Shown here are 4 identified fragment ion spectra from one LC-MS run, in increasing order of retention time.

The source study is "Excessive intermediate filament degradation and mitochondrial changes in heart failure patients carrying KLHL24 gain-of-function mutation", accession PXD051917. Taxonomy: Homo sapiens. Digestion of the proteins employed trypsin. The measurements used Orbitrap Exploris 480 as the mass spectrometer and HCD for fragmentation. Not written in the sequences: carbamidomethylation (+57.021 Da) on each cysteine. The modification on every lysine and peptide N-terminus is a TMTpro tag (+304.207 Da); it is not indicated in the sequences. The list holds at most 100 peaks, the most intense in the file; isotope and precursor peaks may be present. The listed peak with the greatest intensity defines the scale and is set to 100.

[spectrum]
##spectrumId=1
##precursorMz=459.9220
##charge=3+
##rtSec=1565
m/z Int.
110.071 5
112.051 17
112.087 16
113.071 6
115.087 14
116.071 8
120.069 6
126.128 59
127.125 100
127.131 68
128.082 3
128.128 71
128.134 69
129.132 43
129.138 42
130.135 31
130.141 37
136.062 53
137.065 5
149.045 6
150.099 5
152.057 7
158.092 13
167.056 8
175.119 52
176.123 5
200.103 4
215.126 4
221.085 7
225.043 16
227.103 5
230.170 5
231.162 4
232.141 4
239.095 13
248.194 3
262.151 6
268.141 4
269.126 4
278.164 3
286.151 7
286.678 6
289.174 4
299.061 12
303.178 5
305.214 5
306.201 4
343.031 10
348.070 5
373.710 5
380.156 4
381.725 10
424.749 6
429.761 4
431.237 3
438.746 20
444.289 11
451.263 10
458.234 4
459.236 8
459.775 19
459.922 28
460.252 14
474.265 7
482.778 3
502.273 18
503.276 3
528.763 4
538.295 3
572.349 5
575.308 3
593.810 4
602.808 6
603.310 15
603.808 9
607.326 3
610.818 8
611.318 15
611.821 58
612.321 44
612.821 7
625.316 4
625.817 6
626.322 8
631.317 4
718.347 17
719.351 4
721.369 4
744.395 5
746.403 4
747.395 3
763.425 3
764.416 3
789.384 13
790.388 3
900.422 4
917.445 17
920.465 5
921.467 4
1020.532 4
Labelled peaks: 112.087 is imm(R-NH3), 126.128 is reporter, 127.125 is reporter, 127.131 is reporter, 128.128 is reporter, 128.134 is reporter, 129.132 is reporter, 129.138 is reporter, 130.135 is reporter, 130.141 is reporter, 158.092 is y1-NH3, 175.119 is y1, 176.123 is y1 13C, 231.162 is b1²⁺, 286.151 is y2-NH3, 286.678 is b2-NH3²⁺, 303.178 is y2, 305.214 is cleaved tag, 431.237 is y3, 438.746 is b5²⁺, 459.922 is precursor³⁺, 460.252 is precursor³⁺ 13C, 474.265 is b6²⁺, 502.273 is y4, 503.276 is y4 13C, 538.295 is b7²⁺, 572.349 is b2-NH3, 593.810 is b8-NH3²⁺, 631.317 is y5, 718.347 is y6, 719.351 is y6 13C, 789.384 is y7, 790.388 is y7 13C, 900.422 is y8-NH3, 917.445 is y8
Peptide: RQASEAQQR
Est. probability: 99%
Alternative assignments: none found
Elemental formula: C49[13C]7H97N19[15N]2O19
Monoisotopic mass: 1376.7445 Da
Protein: Laminin subunit beta-2 (LAMB2, P55268)

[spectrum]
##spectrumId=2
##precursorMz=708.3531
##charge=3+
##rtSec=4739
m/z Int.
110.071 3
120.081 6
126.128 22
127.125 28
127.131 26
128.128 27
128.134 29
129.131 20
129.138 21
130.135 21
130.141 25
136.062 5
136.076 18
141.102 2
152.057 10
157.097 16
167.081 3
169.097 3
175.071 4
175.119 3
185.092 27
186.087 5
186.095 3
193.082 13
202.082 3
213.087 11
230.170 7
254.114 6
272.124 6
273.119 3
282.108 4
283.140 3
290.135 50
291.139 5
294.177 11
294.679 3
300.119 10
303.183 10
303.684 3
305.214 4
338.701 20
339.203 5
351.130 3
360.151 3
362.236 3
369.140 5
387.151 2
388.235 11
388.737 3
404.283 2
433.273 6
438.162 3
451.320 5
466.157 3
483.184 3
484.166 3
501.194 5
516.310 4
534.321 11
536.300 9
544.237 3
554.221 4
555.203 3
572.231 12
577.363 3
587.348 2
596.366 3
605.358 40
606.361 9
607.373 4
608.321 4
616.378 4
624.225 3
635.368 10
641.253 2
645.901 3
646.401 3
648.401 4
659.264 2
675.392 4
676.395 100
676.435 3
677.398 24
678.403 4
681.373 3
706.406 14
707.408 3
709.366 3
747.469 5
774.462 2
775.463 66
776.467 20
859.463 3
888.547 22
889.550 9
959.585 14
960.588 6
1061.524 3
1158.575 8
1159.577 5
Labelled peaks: 126.128 is reporter, 127.125 is reporter, 127.131 is reporter, 128.128 is reporter, 128.134 is reporter, 129.131 is reporter, 129.138 is reporter, 130.135 is reporter, 130.141 is reporter, 141.102 is internal-AP-CO, 157.097 is internal-PS-CO, 167.081 is internal-PS-H2O, 169.097 is internal-AP, 175.071 is y2-H2O, 185.092 is internal-PS, 186.087 is internal-NA, 186.095 is internal-PS 13C, 193.082 is y2, 202.082 is internal-SN, 213.087 is internal-PD, 272.124 is y3-H2O, 273.119 is internal-SNA, 282.108 is internal-PDS-H2O, 290.135 is y3, 291.139 is y3 13C, 300.119 is internal-PDS, 305.214 is cleaved tag, 360.151 is internal-SSNA, 362.236 is b1, 387.151 is internal-PDSS, 433.273 is b2, 501.194 is internal-PDSSN, 516.310 is b3-H2O, 534.321 is b3, 572.231 is internal-PDSSNA, 577.363 is a4, 587.348 is b4-H2O, 605.358 is b4, 606.361 is b4 13C, 648.401 is a5, 676.395 is b5, 677.398 is b5 13C, 678.403 is b5 13C2, 747.469 is a6, 775.463 is b6, 776.467 is b6 13C, 888.547 is b7, 889.550 is b7 13C, 959.585 is b8, 960.588 is b8 13C
Peptide: GATAAVLAPDSSNASSEPSS
Est. probability: 99%
Alternative assignments: none found
Elemental formula: C81[13C]7H144N22[15N]2O36
Monoisotopic mass: 2122.0351 Da
Protein: Selenide, water dikinase 2 (SEPHS2, Q99611)

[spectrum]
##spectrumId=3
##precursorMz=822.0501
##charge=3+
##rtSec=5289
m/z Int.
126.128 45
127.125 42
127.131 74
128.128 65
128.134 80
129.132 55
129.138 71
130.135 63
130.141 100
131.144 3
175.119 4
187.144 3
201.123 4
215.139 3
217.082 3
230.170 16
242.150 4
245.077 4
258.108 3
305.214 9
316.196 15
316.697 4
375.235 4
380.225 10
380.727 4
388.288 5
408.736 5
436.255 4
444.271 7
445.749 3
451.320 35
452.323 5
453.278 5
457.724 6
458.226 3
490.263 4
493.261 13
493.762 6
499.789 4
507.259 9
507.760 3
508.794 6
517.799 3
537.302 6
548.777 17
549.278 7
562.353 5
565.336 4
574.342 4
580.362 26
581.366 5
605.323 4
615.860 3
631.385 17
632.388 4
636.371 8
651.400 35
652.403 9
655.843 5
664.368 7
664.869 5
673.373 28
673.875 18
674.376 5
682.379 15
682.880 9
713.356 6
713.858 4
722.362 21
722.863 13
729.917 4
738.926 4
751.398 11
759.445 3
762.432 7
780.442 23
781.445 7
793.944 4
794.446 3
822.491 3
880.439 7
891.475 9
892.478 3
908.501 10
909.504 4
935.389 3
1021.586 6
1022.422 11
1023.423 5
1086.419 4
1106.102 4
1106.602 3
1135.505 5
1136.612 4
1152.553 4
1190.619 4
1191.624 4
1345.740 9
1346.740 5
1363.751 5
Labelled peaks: 126.128 is reporter, 127.125 is reporter, 127.131 is reporter, 128.128 is reporter, 128.134 is reporter, 129.132 is reporter, 129.138 is reporter, 130.135 is reporter, 130.141 is reporter, 131.144 is reporter, 175.119 is y1, 305.214 is cleaved tag, 375.235 is y3, 436.255 is b1, 490.263 is y4, 537.302 is b2, 636.371 is b3, 751.398 is b4, 880.439 is b5, 935.389 is y8-CH4SO, 1022.422 is y9-CH4SO, 1023.423 is y9-CH4SO 13C, 1086.419 is y9, 1135.505 is y10-CH4SO, 1152.553 is b8
Peptide: MTVDESGQLISCSM[+15.9949]DDTVR
Est. probability: 90%
Alternative assignments: none found
Elemental formula: C92[13C]7H167N25[15N]2O39S3
Monoisotopic mass: 2463.1252 Da
Protein: WD repeat-containing protein 1 (WDR1, O75083)

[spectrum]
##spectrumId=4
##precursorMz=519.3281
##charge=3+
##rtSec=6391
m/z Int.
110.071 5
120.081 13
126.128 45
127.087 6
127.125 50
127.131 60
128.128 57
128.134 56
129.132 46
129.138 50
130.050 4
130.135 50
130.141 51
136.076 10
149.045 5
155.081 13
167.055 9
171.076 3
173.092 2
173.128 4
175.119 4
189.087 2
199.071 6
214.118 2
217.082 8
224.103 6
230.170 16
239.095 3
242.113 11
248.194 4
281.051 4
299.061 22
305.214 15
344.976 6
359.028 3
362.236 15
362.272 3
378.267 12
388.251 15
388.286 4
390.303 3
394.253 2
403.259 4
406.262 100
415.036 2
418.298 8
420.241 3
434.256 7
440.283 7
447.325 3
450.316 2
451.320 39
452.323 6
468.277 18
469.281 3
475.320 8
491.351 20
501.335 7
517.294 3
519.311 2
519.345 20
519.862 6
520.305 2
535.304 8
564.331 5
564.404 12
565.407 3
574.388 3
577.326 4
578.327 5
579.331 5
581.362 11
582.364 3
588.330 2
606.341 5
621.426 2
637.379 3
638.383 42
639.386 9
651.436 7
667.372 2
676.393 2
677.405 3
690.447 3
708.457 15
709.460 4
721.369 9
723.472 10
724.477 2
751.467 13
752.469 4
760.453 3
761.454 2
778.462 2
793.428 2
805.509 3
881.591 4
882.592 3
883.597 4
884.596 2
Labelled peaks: 126.128 is reporter, 127.125 is reporter, 127.131 is reporter, 128.128 is reporter, 128.134 is reporter, 129.132 is reporter, 129.138 is reporter, 130.135 is reporter, 130.141 is reporter, 136.076 is imm(Y), 224.103 is internal-PGS-H2O, 242.113 is internal-PGS, 305.214 is cleaved tag, 394.253 is y5-H2O²⁺, 403.259 is y5²⁺, 440.283 is a1, 451.320 is y1, 452.323 is y1 13C, 468.277 is b1, 469.281 is b1 13C, 564.404 is y2, 565.407 is y2 13C, 581.362 is b2, 582.364 is b2 13C, 638.383 is b3, 639.386 is b3 13C, 651.436 is y3, 690.447 is y4-H2O, 708.457 is y4, 709.460 is y4 13C, 723.472 is a4, 724.477 is a4 13C, 751.467 is b4, 752.469 is b4 13C, 805.509 is y5
Peptide: YLGLPGSLK
Est. probability: 99%
Alternative assignments: none found
Elemental formula: C61[13C]14H124N12[15N]4O18
Monoisotopic mass: 1554.9631 Da
Protein: Mannosyl-oligosaccharide glucosidase (MOGS, Q13724)